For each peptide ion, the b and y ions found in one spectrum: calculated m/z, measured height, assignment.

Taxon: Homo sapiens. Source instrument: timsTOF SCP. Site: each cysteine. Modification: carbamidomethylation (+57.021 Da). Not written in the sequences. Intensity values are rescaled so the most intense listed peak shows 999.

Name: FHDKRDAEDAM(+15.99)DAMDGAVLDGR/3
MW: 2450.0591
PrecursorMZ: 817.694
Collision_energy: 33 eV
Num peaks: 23
232.140 632 y2
347.167 715 y3
400.162 316 b3
460.251 512 y4
500.236 588 b8^2+
557.749 417 b9^2+
559.320 461 y5
593.268 999 b10^2+
666.786 942 b11^2+
687.378 670 y7
724.299 417 b12^2+
759.818 531 b13^2+
802.405 778 y8
825.338 866 b14^2+
882.851 525 b15^2+
946.881 600 b17^2+
962.412 398 y18^2+
999.464 563 b8
1004.483 436 y10
1083.973 480 y20^2+
1110.470 525 b20^2+
1119.510 379 y11
1138.981 436 b21^2+

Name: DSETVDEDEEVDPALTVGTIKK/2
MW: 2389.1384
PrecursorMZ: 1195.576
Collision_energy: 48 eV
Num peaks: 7
275.208 999 y2
546.361 884 y5
647.252 549 b6
859.561 459 y8
1027.651 729 y10
1142.678 172 y11
1370.789 696 y13

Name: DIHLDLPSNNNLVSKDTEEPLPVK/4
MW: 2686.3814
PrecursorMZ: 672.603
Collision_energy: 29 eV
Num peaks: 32
343.234 488 y3
354.190 349 b6^2+
366.177 953 b3
402.716 767 b7^2+
446.232 790 b8^2+
456.318 308 y4
479.261 685 b4
553.371 459 y5
560.275 534 b10^2+
578.316 593 y10^2+
594.288 859 b5
617.297 621 b11^2+
621.832 575 y11^2+
671.367 720 y12^2+
673.839 575 b12^2+
682.413 418 y6
707.372 999 b6
727.909 900 y13^2+
784.930 685 y14^2+
804.425 157 b7
811.456 366 y7
841.952 598 y15^2+
888.450 105 b16^2+
891.457 825 b8
898.973 529 y16^2+
942.489 523 y17^2+
991.015 558 y18^2+
1005.500 267 b9
1027.531 395 y9
1068.016 476 b19^2+
1119.543 285 b10
1660.865 52 b15